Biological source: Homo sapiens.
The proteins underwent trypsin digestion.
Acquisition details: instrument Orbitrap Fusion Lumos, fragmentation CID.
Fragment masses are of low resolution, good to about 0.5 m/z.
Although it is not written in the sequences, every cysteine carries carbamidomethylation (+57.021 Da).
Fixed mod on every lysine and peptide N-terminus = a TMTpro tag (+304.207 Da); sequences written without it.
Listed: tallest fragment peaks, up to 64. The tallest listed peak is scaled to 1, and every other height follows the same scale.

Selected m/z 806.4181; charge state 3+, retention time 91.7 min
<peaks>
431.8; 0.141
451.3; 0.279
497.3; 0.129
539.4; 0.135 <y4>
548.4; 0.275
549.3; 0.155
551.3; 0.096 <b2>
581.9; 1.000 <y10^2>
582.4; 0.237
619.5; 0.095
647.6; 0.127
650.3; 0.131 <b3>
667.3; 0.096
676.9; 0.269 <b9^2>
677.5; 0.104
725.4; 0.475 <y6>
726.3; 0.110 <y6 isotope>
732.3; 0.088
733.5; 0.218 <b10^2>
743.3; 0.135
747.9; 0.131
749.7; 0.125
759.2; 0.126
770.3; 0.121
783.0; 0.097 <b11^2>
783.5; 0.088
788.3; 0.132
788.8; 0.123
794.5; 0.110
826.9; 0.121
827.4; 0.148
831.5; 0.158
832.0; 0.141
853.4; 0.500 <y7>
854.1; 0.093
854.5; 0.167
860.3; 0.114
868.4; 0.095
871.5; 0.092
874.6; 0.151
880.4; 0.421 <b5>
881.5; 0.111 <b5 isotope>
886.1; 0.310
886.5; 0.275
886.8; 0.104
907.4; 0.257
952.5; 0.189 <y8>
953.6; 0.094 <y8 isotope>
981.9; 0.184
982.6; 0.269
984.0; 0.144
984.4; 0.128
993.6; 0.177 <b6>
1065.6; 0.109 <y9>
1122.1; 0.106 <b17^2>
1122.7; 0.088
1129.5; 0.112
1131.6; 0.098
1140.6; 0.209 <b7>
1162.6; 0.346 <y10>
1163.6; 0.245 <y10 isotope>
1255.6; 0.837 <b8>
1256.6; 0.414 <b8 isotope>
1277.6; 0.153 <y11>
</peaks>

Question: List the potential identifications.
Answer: DMVTELFDPLVQGEVQHR [0.99]